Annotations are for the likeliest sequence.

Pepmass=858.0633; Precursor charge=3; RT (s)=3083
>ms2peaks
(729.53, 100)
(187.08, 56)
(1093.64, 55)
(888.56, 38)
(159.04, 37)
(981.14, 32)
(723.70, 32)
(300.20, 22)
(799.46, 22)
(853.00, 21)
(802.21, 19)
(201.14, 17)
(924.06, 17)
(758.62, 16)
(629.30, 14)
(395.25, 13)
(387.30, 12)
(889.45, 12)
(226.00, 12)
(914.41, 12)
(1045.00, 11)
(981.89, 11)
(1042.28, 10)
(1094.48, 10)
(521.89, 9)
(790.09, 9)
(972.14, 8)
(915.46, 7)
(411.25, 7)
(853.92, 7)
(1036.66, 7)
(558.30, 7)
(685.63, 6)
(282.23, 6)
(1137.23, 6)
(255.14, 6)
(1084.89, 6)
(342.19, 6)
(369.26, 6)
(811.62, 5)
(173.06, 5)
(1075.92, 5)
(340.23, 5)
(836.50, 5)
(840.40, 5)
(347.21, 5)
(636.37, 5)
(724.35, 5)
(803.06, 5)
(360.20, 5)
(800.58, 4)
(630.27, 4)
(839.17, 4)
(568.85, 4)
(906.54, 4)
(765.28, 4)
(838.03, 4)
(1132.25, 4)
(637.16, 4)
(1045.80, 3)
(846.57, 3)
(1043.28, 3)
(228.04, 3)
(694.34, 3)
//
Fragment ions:
159.04 → a2
187.08 → b2
282.23 → b3-H2O
300.20 → b3
369.26 → b4-H2O
387.30 → b4
395.25 → y3
521.89 → y9^2+
558.30 → y4
629.30 → y5
630.27 → y5 M+1
636.37 → y11^2+
724.35 → y6-H2O
729.53 → y20^3+
758.62 → y21^3+
799.46 → y7
800.58 → y7 M+1
802.21 → y14^2+
853.00 → y15^2+
888.56 → y16^2+
914.41 → y8
915.46 → y8 M+1
924.06 → y17^2+
981.14 → y18^2+
1045.00 → y19^2+
1093.64 → y20^2+
1137.23 → y21^2+
Best hit: SVLSPQNAATGC[Carbamidomethyl]DNDKDGIAYYGR
Match probability: 99%
Also possible: nothing close
Mods: carbamidomethylation on C12 | Formula: C107H166N32O40S | Calculated mass: 2571.1660 Da | Precursor mass error: +0.8 ppm

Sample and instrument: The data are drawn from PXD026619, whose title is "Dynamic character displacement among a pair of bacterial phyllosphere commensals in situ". Species listed for the study: Rhizobium sp. Leaf68 and Sphingomonas sp. Leaf257. Enzyme used for proteolysis: trypsin. How were the spectra acquired? On Orbitrap Fusion, using HCD. Fragment tolerance: 0.5 m/z.